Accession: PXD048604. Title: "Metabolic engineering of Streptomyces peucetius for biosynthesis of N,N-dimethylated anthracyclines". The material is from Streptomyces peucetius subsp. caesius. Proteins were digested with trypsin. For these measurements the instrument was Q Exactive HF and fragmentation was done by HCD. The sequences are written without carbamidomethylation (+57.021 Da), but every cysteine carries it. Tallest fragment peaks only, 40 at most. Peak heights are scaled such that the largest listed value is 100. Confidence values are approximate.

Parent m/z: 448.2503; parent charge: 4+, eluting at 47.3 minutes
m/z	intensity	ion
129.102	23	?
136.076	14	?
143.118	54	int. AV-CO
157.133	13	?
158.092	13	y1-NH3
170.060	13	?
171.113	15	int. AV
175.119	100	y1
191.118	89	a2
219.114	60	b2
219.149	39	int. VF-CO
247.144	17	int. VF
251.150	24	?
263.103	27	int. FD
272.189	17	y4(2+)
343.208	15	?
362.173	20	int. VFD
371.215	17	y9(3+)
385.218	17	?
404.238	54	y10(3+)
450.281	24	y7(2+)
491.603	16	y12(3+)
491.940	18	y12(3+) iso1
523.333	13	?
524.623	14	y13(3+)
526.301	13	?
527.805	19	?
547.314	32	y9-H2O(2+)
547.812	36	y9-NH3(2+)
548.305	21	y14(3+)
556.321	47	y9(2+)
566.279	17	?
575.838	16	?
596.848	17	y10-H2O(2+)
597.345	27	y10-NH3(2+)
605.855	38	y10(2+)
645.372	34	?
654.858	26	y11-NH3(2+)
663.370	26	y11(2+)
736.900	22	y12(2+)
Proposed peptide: FAVFDVPDRAELVRR
Match probability: 99%
Other possibilities: nothing close
Mods: none
Chemical formula: C81H128N24O22
Calculated mass: 1788.9635 Da
Bond coverage: 9 of 14
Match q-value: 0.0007
Measured neutral mass: 1788.972 Da
Stretches of unproven order: P7-D8, R9-E11, L12-R14